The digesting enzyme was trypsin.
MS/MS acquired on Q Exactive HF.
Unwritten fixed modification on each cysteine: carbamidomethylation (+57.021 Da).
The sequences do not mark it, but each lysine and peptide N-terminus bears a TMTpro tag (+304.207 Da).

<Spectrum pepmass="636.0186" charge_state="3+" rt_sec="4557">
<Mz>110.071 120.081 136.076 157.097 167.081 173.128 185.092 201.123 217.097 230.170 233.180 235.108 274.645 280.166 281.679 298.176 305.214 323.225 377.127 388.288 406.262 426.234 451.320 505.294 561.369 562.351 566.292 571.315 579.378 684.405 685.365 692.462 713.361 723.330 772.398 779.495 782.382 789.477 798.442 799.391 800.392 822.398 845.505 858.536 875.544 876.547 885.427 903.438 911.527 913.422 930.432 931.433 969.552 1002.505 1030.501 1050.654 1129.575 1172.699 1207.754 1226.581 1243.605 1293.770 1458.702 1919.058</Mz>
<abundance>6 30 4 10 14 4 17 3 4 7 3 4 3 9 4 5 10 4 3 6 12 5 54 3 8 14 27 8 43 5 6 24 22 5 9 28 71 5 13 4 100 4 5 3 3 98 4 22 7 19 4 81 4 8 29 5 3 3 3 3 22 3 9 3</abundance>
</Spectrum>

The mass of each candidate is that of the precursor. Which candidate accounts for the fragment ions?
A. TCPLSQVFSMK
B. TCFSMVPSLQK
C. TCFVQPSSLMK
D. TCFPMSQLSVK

The answer is B. b and y ions matched: 3 for A, 11 for B, 4 for C and 4 for D.

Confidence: confident
What each peak is: imm F 120.08, int. PS-CO 157.10, int. PS-H2O 167.08, int. SL-CO 173.13, int. PS 185.09, int. SL 201.12, int. FS-H2O 217.10, int. FS 235.11, int. PSL-H2O 280.17, y2-NH3(2+) 281.68, int. PSL 298.18, whole tag 305.21, b1 406.26, int. PSLQ 426.23, y1 451.32, y2-H2O 561.37, y2-NH3 562.35, b2 566.29, y2 579.38, a3 685.37, y3 692.46, b3 713.36, a4 772.40, y4 779.50, b4-H2O 782.38, b4 800.39, y5-H2O 858.54, y5 876.55, a5 903.44, b5-H2O 913.42, b5 931.43, a6 1002.51, b6 1030.50